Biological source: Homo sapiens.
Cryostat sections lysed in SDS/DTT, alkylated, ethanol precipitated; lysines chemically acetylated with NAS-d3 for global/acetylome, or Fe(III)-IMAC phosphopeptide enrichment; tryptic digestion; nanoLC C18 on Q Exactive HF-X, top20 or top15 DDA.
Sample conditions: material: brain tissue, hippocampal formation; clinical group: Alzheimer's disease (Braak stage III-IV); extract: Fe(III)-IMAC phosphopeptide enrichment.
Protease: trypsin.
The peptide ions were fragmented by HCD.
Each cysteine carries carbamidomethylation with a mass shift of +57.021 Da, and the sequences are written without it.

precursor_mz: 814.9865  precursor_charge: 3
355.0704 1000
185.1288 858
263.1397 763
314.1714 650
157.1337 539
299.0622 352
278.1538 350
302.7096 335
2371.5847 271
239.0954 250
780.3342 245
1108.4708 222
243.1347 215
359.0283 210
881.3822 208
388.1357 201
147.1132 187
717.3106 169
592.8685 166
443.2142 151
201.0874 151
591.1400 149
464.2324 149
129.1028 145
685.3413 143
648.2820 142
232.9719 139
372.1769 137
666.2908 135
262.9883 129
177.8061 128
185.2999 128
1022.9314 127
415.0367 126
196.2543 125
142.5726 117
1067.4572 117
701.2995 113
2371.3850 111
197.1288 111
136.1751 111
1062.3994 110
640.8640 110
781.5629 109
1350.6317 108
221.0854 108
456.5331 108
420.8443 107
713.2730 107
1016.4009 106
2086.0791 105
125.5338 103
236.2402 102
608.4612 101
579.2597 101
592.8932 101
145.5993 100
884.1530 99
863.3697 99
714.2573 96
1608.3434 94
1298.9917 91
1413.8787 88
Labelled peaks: 147.11 y1 +K; 278.15 y2 +M; 464.23 y3 +W; 579.26 y4 +D; 666.29 y5 +S; 780.33 y6 +N; 881.38 y7 +T; 1062.40 y8 +T[Phospho]; 185.13 b2 +IA; 314.17 b3 +E; 685.34 b6 +LEE; 129.10 y1-H2O; 648.28 y5-H2O; 863.37 y7-H2O; 1108.47 y10-H3PO4; 1016.40 y17-H3PO4(2+); 157.13 a2; 372.18 internal ELE; 388.14 internal EEE; 443.21 internal AELE
Proposed sequence: IAELEEEQS[Phospho]QGST[Phospho]TNSDWMK
Reliability: 70%
Other possibilities: IAELEEEQS[Phospho]QGS[Phospho]TTNSDWMK - 20%; IAELEEEQS[Phospho]QGSTT[Phospho]NSDWMK - 5%
Species: Homo sapiens | Precursor neutral mass: 2441.938 Da